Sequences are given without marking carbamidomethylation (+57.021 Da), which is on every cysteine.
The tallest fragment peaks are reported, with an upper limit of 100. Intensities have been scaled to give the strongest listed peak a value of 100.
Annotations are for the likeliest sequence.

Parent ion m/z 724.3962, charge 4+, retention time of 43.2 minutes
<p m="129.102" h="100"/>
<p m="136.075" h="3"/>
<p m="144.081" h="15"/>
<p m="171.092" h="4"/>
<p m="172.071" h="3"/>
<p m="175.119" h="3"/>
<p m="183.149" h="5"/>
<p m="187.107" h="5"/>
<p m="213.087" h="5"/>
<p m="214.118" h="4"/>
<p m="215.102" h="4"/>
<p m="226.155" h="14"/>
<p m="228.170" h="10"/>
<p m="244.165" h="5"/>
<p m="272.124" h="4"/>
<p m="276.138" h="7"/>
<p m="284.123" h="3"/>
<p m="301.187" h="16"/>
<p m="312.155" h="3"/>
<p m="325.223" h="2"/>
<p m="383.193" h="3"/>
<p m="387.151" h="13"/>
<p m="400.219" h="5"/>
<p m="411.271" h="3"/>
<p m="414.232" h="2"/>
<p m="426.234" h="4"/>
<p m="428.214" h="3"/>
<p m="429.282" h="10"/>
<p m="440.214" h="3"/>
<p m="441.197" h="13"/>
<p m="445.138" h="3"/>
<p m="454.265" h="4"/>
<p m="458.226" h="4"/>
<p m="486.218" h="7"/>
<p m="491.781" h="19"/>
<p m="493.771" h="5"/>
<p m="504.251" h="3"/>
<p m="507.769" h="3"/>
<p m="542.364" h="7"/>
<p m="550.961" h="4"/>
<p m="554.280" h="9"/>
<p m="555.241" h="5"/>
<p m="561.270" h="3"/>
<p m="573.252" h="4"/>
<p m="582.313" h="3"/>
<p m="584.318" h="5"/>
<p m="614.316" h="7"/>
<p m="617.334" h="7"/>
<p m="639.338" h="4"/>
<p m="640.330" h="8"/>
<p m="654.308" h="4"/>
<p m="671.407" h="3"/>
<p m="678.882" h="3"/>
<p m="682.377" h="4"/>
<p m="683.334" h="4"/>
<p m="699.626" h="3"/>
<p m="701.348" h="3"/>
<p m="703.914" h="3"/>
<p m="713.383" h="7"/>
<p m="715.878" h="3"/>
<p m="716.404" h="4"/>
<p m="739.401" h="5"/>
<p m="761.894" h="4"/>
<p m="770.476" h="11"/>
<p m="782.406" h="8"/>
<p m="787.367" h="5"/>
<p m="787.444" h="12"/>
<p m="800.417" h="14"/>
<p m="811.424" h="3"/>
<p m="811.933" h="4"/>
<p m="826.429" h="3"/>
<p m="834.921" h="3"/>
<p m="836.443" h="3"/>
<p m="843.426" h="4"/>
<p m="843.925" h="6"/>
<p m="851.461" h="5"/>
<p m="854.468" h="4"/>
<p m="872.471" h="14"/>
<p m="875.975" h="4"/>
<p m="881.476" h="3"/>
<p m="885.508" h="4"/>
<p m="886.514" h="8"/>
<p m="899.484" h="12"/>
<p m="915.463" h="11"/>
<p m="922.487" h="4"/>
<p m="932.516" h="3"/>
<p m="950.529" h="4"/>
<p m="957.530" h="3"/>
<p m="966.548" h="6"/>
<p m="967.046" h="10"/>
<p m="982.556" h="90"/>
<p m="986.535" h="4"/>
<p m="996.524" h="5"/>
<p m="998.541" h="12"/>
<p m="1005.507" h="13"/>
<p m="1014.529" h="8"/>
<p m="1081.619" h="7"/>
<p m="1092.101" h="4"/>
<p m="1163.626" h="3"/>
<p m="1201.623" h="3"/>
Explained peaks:
244.165  y2
301.187  y3
429.282  y4
542.364  y5
671.407  y6
770.476  y7
885.508  y8
982.556  y9
491.781  y9^2
1081.619  y10
678.882  y12^2
836.443  y15^2
998.541  y18^2
699.626  y26^4
228.170  b2
400.219  b4
614.316  b6
713.383  b7
800.417  b8
899.484  b9
996.524  b10
843.426  b16^2
129.102  y1-18
226.155  y2-18
411.271  y4-18
966.548  y18-64^2
383.193  b4-17
782.406  b8-18
881.476  b9-18
272.124  int(GDV)
312.155  int(VPD)
325.223  int(VPK)
387.151  int(GDVD)
414.232  int(KVEG)
441.197  int(PDVE)
454.265  int(PKVE)
504.251  int(EM[+15.9949]KV)
554.280  int(PDVEI)
640.330  int(PKVEGE)
682.377  int(PDVEIK)
843.925  b16^2 iso1
967.046  y18-64^2 iso1
Peptide: VKGDVDVSVPKVEGEM[+15.9949]KVPDVEIKGPK (99%)
Modified residues: oxidation on M16
Chemical formula: C127H216N32O42S
From protein: Neuroblast differentiation-associated protein AHNAK (AHNAK, Q09666)
Protein positions: 1209-1235
Organism: Homo sapiens
Residues whose order the peaks leave open: G3-D4, V5-D6, K11-V12, E13-E15, P26-K27

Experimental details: The analysed material came from Homo sapiens. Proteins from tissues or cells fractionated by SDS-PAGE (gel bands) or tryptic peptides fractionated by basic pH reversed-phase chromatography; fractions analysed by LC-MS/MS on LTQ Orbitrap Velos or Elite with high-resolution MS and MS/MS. Cleaved with trypsin. Precursor fragmentation: HCD.